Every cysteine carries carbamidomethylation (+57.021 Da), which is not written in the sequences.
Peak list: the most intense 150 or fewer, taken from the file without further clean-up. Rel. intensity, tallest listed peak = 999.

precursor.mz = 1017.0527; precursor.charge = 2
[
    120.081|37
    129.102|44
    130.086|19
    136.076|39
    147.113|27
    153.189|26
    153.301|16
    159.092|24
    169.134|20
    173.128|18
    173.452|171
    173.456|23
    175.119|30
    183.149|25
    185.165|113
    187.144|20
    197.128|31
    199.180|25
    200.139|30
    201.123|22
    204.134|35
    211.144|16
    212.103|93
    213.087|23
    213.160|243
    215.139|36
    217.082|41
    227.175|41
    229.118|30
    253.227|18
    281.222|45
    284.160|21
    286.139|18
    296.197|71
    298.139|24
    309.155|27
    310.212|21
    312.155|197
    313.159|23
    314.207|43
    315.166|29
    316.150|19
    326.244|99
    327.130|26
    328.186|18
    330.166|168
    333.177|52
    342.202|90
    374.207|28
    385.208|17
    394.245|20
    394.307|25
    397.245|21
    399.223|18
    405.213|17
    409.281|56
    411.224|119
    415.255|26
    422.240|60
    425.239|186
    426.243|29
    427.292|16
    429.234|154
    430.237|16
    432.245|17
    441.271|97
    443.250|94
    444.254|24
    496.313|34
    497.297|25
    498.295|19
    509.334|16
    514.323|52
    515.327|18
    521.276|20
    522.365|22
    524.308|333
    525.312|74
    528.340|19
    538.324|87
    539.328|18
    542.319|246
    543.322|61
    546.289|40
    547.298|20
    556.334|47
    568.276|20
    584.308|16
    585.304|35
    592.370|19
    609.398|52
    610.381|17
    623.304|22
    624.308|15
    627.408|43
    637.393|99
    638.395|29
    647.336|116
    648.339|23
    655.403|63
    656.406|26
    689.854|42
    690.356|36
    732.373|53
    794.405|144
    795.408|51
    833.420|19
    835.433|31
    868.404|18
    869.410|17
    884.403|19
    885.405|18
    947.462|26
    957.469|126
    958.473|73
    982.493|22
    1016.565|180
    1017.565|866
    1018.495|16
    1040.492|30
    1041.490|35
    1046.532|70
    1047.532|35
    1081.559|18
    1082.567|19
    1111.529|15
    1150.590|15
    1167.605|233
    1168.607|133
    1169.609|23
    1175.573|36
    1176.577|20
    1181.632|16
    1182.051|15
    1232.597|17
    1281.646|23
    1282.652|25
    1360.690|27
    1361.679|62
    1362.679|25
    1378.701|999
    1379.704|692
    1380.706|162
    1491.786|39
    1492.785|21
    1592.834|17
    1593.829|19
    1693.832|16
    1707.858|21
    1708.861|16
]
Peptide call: VLLDTIPNPIYFTNVEGK
Confidence in the match: almost certain
Could also be: nothing close
PTMs: none | Monoisotopic mass: 2032.0881 Da | Explained intensity: 65% | Backbone bonds with an ion: 15 of 17 | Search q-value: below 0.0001 | Taxon: Sulfurospirillum multivorans | Observed mass: 2032.091 Da
Peak labels:
| m/z | ion |
|---|---|
| 120.081 | F immonium |
| 129.102 | y1-H2O |
| 130.086 | y1-NH3 |
| 136.076 | Y immonium |
| 147.113 | y1 |
| 183.149 | int(IP-CO) |
| 185.165 | a2 |
| 187.144 | int(TI-CO) |
| 197.128 | int(TI-H2O) |
| 199.180 | int(LL-CO) |
| 201.123 | int(LD-CO) |
| 204.134 | y2 |
| 211.144 | int(IP) |
| 212.103 | int(PN) |
| 213.160 | b2 |
| 215.139 | int(TI) |
| 217.082 | int(DT) |
| 227.175 | int(LL) |
| 229.118 | int(LD) |
| 286.139 | int(VEG) |
| 309.155 | int(PNP) |
| 312.155 | int(LDT-H2O) |
| 313.159 | int(LDT-H2O) 13C |
| 315.166 | y3-H2O |
| 316.150 | y3-NH3 |
| 326.244 | b3 |
| 330.166 | int(LDT) |
| 333.177 | y3 |
| 342.202 | int(LLD) |
| 374.207 | int(PIY) |
| 422.240 | int(IPNP) |
| 432.245 | y4 |
| 441.271 | b4 |
| 443.250 | int(LLDT) |
| 444.254 | int(LLDT) 13C |
| 514.323 | a5 |
| 515.327 | a5 13C |
| 521.276 | int(PIYF) |
| 524.308 | b5-H2O |
| 525.312 | b5-H2O 13C |
| 542.319 | b5 |
| 543.322 | b5 13C |
| 546.289 | y5 |
| 584.308 | y10(2+) |
| 585.304 | int(PNPIY) |
| 627.408 | a6 |
| 637.393 | b6-H2O |
| 638.395 | b6-H2O 13C |
| 647.336 | y6 |
| 648.339 | y6 13C |
| 655.403 | b6 |
| 656.406 | b6 13C |
| 689.854 | y12(2+) |
| 690.356 | y12(2+) 13C |
| 732.373 | int(PNPIYF) |
| 794.405 | y7 |
| 795.408 | y7 13C |
| 957.469 | y8 |
| 958.473 | y8 13C |
| 1167.605 | y10 |
| 1168.607 | y10 13C |
| 1169.609 | y10 13C2 |
| 1281.646 | y11 |
| 1282.652 | y11 13C |
| 1360.690 | y12-H2O |
| 1361.679 | y12-NH3 |
| 1362.679 | y12-NH3 13C |
| 1378.701 | y12 |
| 1379.704 | y12 13C |
| 1380.706 | y12 13C2 |
| 1491.786 | y13 |
| 1492.785 | y13 13C |
| 1592.834 | y14 |
| 1593.829 | y14 13C |
| 1707.858 | y15 |
| 1708.861 | y15 13C |

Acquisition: The study covers Sulfurospirillum multivorans and Sulfurospirillum cavolei NBRC 109482. Protein cleavage by trypsin. The fragmentation method was HCD, and the measurements were made on Orbitrap Fusion.